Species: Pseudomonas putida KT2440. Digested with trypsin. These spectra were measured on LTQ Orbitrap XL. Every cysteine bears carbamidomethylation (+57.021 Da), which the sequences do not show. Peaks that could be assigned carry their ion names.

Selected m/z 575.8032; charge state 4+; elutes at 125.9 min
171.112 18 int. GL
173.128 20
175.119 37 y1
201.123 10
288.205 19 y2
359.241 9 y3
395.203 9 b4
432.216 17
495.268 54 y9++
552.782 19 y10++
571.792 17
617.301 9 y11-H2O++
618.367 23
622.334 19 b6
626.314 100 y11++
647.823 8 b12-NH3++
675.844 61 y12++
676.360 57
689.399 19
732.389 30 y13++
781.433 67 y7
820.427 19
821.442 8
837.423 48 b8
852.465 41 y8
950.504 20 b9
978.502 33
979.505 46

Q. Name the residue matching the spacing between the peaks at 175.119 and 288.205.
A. Subtraction gives 113.086, which matches the residue mass of leucine or isoleucine (L/I) (113.084).

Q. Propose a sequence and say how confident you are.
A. SGLHVQSQLVFDHAGVEHALR, 99%

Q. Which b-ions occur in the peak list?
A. b4, b6, b8 and b9.

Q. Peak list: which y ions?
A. y1, y2, y3, y7, y8, y9, y10, y11, y12 and y13.

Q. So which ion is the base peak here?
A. The peak at m/z 626.314 comes from y11++, that is, the last 11 residues (FDHAGVEHALR), charge 2+.